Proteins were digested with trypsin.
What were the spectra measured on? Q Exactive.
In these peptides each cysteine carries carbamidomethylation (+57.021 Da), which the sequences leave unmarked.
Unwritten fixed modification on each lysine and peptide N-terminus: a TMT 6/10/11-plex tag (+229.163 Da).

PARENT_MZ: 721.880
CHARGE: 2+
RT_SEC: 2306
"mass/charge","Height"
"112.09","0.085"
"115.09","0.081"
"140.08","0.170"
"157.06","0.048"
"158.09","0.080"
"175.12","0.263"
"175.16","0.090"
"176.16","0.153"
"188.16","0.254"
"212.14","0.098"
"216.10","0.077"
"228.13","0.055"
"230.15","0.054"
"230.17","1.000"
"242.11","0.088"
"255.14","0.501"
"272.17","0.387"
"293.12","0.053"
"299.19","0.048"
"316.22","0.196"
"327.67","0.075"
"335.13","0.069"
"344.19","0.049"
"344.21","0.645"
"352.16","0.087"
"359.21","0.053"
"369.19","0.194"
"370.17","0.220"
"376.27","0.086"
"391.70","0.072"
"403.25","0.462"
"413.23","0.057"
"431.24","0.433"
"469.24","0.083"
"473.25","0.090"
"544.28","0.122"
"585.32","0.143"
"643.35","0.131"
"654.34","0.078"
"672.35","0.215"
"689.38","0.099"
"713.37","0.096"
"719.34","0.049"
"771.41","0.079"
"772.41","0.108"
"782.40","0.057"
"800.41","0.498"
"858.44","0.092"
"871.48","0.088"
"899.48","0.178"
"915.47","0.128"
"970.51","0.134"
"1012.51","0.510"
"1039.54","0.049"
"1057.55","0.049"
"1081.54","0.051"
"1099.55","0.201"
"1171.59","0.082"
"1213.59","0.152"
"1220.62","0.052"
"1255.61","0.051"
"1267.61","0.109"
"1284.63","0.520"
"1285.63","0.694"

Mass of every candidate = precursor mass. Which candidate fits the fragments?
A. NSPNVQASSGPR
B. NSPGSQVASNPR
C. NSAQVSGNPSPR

The answer is B.

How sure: confident, 99%
Fragment annotation:
- 112.09: Imm-R-NH3
- 158.09: y1-NH3
- 175.12: y1
- 216.10: int(SQ)
- 228.13: int(QV)
- 230.17: whole tag
- 242.11: int(SPG)
- 255.14: y2-NH3
- 272.17: y2
- 316.22: a1
- 344.21: b1
- 369.19: y3-NH3
- 370.17: int(PGSQ)
- 403.25: a2
- 413.23: b2-H2O
- 431.24: b2
- 469.24: int(PGSQV)
- 473.25: y4
- 544.28: y5
- 585.32: b4
- 643.35: y6
- 654.34: b5-H2O
- 672.35: b5
- 713.37: p-NH3++
- 771.41: y7
- 772.41: a6
- 782.40: b6-H2O
- 800.41: b6
- 858.44: y8
- 871.48: a7
- 899.48: b7
- 915.47: y9
- 970.51: b8
- 1012.51: y10
- 1039.54: b9-H2O
- 1057.55: b9
- 1081.54: y11-H2O
- 1099.55: y11
- 1171.59: b10